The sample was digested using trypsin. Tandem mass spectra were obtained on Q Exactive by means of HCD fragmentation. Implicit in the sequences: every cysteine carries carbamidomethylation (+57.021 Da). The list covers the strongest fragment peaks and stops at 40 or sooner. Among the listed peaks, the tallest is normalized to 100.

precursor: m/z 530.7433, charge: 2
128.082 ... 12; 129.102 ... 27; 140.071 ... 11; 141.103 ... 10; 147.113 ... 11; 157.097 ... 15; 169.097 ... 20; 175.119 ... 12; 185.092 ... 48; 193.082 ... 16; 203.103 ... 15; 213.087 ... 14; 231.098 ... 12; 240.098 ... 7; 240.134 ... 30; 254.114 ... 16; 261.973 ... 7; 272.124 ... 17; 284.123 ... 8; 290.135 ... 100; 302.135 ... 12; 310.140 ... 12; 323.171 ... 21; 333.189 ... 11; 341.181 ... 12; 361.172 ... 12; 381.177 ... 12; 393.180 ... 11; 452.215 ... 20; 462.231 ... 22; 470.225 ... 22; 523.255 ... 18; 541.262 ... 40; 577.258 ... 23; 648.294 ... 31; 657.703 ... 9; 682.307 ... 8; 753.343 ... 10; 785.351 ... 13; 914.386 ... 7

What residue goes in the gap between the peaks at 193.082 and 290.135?
Spacing 97.053 -> proline (P), residue mass 97.053.

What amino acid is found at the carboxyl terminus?
Serine, written S.

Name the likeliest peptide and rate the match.
ETPAATEAPSS - 99%

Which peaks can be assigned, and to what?
290.14: y3, 541.26: PAATEA internal, 240.13: PAA internal, 470.23: b5, 452.22: b5-H2O, 272.12: y3-H2O, 193.08: y2, 203.10: a2, 213.09: b2-H2O, 302.14: ATE internal, 231.10: b2, 310.14: b3-H2O, 341.18: TPAA internal, 361.17: y4, 381.18: b4-H2O, 753.34: b8-H2O, 682.31: b7-H2O, 284.12: ATE-H2O internal

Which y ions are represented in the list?
y2, y3 and y4.